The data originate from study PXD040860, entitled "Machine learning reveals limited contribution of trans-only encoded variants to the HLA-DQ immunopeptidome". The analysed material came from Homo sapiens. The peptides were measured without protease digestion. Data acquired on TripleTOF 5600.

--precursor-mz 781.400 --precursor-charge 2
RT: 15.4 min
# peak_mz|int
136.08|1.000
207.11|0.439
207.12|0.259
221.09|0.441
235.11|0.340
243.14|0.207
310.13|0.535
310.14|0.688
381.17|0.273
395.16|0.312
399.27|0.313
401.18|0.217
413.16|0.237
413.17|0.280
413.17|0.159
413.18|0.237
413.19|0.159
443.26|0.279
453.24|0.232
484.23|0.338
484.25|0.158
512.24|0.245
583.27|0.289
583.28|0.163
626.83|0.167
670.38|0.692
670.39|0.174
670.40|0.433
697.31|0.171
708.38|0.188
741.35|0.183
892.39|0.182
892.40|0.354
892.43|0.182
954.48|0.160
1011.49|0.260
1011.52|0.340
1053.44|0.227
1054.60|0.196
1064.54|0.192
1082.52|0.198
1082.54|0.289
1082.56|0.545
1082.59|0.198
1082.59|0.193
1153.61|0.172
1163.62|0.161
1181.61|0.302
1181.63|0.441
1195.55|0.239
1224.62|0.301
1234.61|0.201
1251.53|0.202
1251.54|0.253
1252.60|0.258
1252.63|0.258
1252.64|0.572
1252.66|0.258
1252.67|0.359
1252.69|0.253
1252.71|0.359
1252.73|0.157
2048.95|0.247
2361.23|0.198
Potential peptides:
1. LNKSINPDEAVAYGA (near certain)
Mods: none | Elemental formula: C68H108N18O24 | Residues the ladder does not order: L1-S4, I5-N6, P7-E9, G14-A15
Annotated peaks:
m/z 136.08: imm. Y
m/z 310.14: y3
m/z 381.17: y4
m/z 413.17: internal-PDEA
m/z 443.26: b4
m/z 512.24: internal-PDEAV
m/z 583.28: internal-PDEAVA
m/z 626.83: b12++
m/z 670.39: b6
m/z 708.38: b13++
m/z 892.40: y9
m/z 1011.52: b9
m/z 1064.54: b10-H2O
m/z 1082.54: b10
m/z 1153.61: a11
m/z 1163.62: b11-H2O
m/z 1181.61: b11
m/z 1234.61: b12-H2O
m/z 1252.66: b12